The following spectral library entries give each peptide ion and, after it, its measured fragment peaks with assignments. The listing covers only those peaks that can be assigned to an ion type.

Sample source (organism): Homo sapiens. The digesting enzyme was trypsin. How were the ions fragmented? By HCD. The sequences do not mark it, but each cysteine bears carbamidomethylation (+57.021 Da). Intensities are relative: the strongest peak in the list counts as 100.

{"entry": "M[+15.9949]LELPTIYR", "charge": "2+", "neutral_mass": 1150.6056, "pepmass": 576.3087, "masses": [175.118,197.128,233.131,261.126,321.154,325.187,326.168,338.180,372.159,390.168,439.254,552.312,649.364,762.448,891.491,1004.572], "heights": [11,23,50,40,2,9,14,4,2,41,3,8,100,43,42,4], "ann": ["y1","b2-CH4SO","a2","b2","y2-NH3","y5++","b3-CH4SO","y2","b3-H2O","b3","b4-CH4SO","y4","y5","y6","y7","y8"]}
Certainty: 99%